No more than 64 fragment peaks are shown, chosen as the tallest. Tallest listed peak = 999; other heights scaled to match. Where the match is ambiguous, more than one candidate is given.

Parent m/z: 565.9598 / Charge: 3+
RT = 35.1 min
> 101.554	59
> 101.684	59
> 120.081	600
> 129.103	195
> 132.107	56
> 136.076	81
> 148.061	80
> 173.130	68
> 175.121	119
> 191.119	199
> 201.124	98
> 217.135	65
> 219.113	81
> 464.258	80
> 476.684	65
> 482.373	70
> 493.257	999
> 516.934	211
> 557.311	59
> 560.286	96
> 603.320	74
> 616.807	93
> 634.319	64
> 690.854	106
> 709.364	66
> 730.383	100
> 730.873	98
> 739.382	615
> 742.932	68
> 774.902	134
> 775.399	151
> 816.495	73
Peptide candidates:
* FAPLQIPIGQEAAFR + a calcium ion in place of two protons (+37.947 Da) (site open) [90%]
Protein match: Elongation factor G (DEACI_2069, A0A8S0VWZ4); Species: Acididesulfobacillus acetoxydans
Assigned peaks:
- 175.121: y1
- 464.258: y4
- 634.319: y11(2+)
- 690.854: y12(2+)
- 739.382: y13(2+)
- 493.257: y13(3+)
- 774.902: y14(2+)
- 516.934: y14(3+)
- 219.113: b2
- 557.311: b5
- 730.383: y13-H2O(2+)
- 730.873: y13-NH3(2+)
- 191.119: a2
- 560.286: precursor-NH3(3+)
- 120.081: Imm-F
- 775.399: y14(2+)+i

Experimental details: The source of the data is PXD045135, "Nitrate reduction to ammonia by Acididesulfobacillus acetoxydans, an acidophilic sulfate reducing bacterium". Biological source: Acididesulfobacillus acetoxydans. The sample: strain: DSM 29876; material: cells; medium: anoxic basal medium with glycerol and yeast extract; time: mid-exponential phase; treatment: nitrate as electron acceptor (20 mM nitrate). Enzyme used for proteolysis: trypsin. MS/MS on Orbitrap Exploris 480, fragmentation by HCD.